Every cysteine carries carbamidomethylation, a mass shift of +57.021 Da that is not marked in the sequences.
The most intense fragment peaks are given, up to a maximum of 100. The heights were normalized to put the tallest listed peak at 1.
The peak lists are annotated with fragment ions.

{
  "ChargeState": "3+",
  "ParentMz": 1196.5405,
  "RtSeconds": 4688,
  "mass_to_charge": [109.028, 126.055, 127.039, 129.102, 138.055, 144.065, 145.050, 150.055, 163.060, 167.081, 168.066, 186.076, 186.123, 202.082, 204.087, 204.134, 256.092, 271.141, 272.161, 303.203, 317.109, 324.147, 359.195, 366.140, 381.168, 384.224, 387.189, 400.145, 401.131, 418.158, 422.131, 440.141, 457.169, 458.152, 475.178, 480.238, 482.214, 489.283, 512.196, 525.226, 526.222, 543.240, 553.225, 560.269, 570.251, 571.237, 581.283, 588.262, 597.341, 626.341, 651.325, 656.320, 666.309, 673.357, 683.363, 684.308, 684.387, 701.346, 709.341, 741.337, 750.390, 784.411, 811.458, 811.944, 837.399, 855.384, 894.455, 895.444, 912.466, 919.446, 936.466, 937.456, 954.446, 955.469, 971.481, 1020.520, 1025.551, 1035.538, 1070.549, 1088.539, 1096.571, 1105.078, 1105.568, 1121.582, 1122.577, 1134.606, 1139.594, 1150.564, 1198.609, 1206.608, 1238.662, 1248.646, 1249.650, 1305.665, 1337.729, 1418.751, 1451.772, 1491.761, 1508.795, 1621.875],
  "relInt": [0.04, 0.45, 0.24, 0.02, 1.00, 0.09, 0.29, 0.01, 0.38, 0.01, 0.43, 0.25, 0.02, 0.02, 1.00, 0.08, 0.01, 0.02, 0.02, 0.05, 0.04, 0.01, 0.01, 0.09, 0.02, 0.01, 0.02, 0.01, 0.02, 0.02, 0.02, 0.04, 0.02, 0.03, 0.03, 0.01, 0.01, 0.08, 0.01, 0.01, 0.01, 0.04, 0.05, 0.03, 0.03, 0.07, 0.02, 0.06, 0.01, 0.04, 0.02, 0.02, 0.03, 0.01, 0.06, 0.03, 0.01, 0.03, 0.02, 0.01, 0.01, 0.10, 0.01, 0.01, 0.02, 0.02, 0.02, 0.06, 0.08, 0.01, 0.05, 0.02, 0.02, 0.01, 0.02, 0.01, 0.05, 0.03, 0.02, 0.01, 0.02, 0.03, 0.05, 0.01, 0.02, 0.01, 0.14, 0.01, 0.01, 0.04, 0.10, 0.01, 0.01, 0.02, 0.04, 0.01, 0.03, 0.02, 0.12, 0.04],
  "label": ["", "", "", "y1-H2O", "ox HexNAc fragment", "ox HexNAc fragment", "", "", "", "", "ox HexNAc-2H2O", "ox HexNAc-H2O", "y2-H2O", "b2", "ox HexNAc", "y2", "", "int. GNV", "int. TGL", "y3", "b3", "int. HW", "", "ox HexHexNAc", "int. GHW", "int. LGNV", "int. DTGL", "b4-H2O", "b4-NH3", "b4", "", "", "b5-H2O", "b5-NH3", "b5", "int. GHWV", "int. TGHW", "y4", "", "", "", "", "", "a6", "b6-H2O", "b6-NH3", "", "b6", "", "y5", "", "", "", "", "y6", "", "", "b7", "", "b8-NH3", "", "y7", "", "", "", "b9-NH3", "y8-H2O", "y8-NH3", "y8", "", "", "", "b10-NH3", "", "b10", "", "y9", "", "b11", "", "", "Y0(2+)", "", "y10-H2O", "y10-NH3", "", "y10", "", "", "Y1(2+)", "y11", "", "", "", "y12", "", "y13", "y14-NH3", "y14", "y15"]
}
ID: SNDTGLLGNVVNIQTGHWVGK plus an N-glycan near 1378 Da; its composition is open 0.90

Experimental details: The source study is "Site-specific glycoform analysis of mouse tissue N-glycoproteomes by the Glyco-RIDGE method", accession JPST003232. Sample species: Mus musculus. enzyme=trypsin. Acquisition was done on LTQ Orbitrap Velos.